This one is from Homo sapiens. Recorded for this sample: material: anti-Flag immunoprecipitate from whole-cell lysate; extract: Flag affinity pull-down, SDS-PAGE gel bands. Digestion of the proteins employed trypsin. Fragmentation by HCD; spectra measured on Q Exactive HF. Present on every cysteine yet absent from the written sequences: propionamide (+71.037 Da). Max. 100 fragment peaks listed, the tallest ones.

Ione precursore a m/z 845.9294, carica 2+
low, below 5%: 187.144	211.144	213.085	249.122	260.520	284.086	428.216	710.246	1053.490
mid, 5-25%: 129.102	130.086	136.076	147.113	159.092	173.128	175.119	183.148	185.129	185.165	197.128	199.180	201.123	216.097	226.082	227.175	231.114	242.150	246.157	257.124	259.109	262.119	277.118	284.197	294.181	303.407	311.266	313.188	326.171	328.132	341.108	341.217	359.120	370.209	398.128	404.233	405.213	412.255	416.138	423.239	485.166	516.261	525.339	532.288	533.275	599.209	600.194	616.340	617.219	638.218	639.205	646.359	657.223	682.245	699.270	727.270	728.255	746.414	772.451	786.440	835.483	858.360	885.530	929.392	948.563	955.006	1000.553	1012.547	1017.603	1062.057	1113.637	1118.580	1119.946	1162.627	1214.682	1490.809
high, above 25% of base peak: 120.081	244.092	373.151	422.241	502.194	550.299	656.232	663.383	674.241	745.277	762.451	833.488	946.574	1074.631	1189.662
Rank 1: [Glu->pyro-Glu]-EFNEDGALAVLQQFK
How sure: 0.75
Precursor neutral mass: 1689.844 Da
Annotated peaks: immonium F at 120.081, y1-18 at 129.102, y1-17 at 130.086, y1 at 147.113, int. AL at 185.129, int. NE-28 at 216.097, int. NE-18 at 226.082, a2 at 231.114, int. LQ at 242.150, int. NE at 244.092, int. QQ at 257.124, b2 at 259.109, int. FN at 262.119, int. LAV at 284.197, y2 at 294.181, int. GALA at 313.188, int. NED-18 at 341.108, int. VLQ at 341.217, int. NED at 359.120, int. LQQ at 370.209, b3 at 373.151, y3-18 at 404.233, y3-17 at 405.213, int. AVLQ at 412.255, int. NEDG at 416.138, y3 at 422.241, b4-17 at 485.166, b4 at 502.194, y4-18 at 532.288, y4-17 at 533.275, y4 at 550.299, b5-18 at 599.209, b5-17 at 600.194, b5 at 617.219, y5-17 at 646.359, b6-18 at 656.232, y5 at 663.383, b6 at 674.241, b7-18 at 727.270, b7-17 at 728.255, b7 at 745.277, y6 at 762.451, y7 at 833.488, b8 at 858.360, b9 at 929.392, y8 at 946.574, y9 at 1017.603, y10 at 1074.631, y11 at 1189.662